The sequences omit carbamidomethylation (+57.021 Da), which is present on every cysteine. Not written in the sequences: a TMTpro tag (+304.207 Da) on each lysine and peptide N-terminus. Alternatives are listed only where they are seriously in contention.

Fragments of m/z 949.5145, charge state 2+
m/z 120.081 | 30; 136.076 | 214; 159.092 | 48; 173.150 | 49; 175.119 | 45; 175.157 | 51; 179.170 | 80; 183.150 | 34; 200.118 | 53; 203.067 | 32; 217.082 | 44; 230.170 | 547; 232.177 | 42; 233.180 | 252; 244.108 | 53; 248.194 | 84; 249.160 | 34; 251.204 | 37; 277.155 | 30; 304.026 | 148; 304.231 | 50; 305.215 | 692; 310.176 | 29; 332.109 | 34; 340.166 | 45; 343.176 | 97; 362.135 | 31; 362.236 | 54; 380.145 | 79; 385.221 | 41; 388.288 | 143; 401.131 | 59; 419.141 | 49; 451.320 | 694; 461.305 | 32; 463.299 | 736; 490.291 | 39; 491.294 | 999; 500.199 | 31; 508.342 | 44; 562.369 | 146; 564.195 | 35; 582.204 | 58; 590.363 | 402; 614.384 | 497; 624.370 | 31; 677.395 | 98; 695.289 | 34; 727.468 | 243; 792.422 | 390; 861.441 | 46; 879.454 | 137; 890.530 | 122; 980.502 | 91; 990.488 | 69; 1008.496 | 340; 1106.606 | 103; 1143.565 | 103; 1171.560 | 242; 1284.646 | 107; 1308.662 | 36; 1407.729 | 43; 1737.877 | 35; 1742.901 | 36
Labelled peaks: 136.076 is immonium Y, 159.092 is immonium W, 203.067 is internal-SD, 217.082 is internal-SE, 249.160 is internal-YL-CO, 277.155 is internal-YL, 305.215 is intact tag, 332.109 is internal-DSE, 362.135 is internal-SEY-H2O, 380.145 is internal-SEY, 419.141 is internal-SDSE, 451.320 is y1, 463.299 is a1, 491.294 is b1, 562.369 is a2, 590.363 is b2, 614.384 is y2, 677.395 is b3, 727.468 is y3, 792.422 is b4, 861.441 is b5-H2O, 879.454 is b5, 890.530 is y4, 980.502 is a6, 990.488 is b6-H2O, 1008.496 is b6, 1106.606 is y6, 1143.565 is a7, 1171.560 is b7, 1284.646 is b8, 1308.662 is y8, 1407.729 is y9
Hits:
1) WVSDSEYLYK (99%)
Mods: only the fixed ones | Error: +1.4 ppm | Explained intensity: 74% | Backbone bonds with an ion: 9 of 9 | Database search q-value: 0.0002 | Source protein: Dipeptidyl peptidase 4 (Dpp4, P14740) | Observed mass: 1897.014 Da

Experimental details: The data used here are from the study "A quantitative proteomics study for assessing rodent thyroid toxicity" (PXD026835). Sample organism: Rattus norvegicus. Recorded for this sample: strain: Wistar (RjHan:WI), male; material: liver; fraction: 1. Proteolysis was carried out with trypsin. Which instrument and fragmentation? Q Exactive HF and HCD.